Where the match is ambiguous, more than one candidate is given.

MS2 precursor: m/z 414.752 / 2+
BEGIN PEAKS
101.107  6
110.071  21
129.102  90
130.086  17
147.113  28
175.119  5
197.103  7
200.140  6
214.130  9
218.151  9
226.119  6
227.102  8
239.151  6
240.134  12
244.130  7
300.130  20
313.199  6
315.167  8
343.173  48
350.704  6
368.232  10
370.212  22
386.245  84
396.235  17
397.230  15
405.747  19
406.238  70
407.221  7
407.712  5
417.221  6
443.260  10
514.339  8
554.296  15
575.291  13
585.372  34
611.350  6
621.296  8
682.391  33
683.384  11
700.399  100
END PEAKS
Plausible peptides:
* KDAKPAAK - 99%
Cleavages seen: 6 of 7
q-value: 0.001
Source protein: Uncharacterized protein (Amuc_0222, B2UMB6)
Residues: 41-48
Organism: Akkermansia muciniphila
Neutral mass: 827.489 Da
Specificity: one end was not made by the enzyme
Residues the ladder does not order: P5-A6
Explained peaks:
- y1, 147.113
- y2, 218.151
- y4, 386.245
- y5, 514.339
- y6, 585.372
- y7, 700.399
- y7++, 350.704
- b2, 244.130
- b3, 315.167
- b4, 443.260
- b6, 611.350
- b7, 682.391
- y1-H2O, 129.102
- y1-NH3, 130.086
- y2-H2O, 200.140
- y4-H2O, 368.232
- b2-H2O, 226.119
- b2-NH3, 227.102
- a1, 101.107
- p-H2O++, 405.747
- p-NH3++, 406.238
- PAA internal, 240.134

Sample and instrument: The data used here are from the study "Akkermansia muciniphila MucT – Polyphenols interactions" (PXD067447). This sample is of Akkermansia muciniphila ATCC BAA-835 origin. Sample conditions: strain: MucT (ATCC BAA-835); material: cells; medium: basal medium; treatment: vehicle control; time: 12 h. The protease used was trypsin. MS/MS on Orbitrap Exploris 480, fragmentation by HCD.